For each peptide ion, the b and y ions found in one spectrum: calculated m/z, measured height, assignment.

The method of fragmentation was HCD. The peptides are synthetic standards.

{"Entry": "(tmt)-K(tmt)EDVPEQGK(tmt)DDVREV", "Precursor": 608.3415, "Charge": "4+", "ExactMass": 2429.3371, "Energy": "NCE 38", "mz": [118.09,294.22,358.74,403.23,416.25,465.79,500.93,502.30,514.31,567.00,573.82,578.83,605.35,617.33,637.85,642.86,643.69,671.37,676.71,702.37,732.35,750.90,800.43,831.50,857.94,930.57], "intensity": [2,3,7,15,100,22,1,63,3,3,3,10,11,8,5,3,66,2,4,2,1,16,10,8,1,4], "annotation": ["y1","b1²⁺","b2²⁺","y3","b3²⁺","b4²⁺","y11³⁺","y4","b5²⁺","b9³⁺","y8²⁺","b6²⁺","b10³⁺","y5","y9²⁺","b7²⁺","b11³⁺","b8²⁺","b12³⁺","y10²⁺","y6","y11²⁺","y12²⁺","b3","y13²⁺","b4"]}

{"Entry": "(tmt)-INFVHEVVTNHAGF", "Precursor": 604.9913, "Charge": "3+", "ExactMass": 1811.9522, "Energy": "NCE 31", "mz": [166.09,223.11,294.14,343.25,420.75,431.20,457.30,485.27,534.81,555.77,584.34,604.37,634.86,646.29,691.89,703.43,745.36,844.43,973.47,1110.53], "intensity": [8,2,1,2,19,2,3,31,18,7,26,100,6,3,17,26,6,6,7,2], "annotation": ["y1","y2","y3","b1","b5²⁺","y4","b2","b6²⁺","b7²⁺","y10²⁺","b8²⁺","b3","b9²⁺","y6","b10²⁺","b4","y7","y8","y9","y10"]}

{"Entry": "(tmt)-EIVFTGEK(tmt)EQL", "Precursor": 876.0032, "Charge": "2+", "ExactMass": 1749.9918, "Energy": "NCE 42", "mz": [359.21,472.30,571.37,681.91,718.43,746.46,810.46,819.48,875.50,876.50,932.53,1005.55,1033.57,1180.64,1279.71,1392.79], "intensity": [100,61,47,4,15,17,2,14,15,21,11,8,9,11,5,2], "annotation": ["b1","b2","b3","b8²⁺","b4","y4","b10²⁺","b5","y5","b6","y6","b7","y7","y8","y9","y10"]}

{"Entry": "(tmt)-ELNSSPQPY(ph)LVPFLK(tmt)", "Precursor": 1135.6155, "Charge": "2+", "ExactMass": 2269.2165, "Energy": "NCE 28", "mz": [359.21,376.28,472.30,489.36,586.34,636.43,643.36,673.37,733.48,755.92,760.40,832.55,945.63,985.52,1285.72,1438.68,1510.83,1537.75,1597.86,1684.89,1781.87,1798.93,1894.96], "intensity": [10,31,12,12,14,3,3,15,100,5,59,9,5,61,40,4,30,35,3,5,2,3,4], "annotation": ["b1","y1","b2","y2","b3","y3","y8²⁺","b4","y4","y10²⁺","b5","y5","y6","b7","y8","b10","y10","b11","y11","y12","b13","y13","b14"]}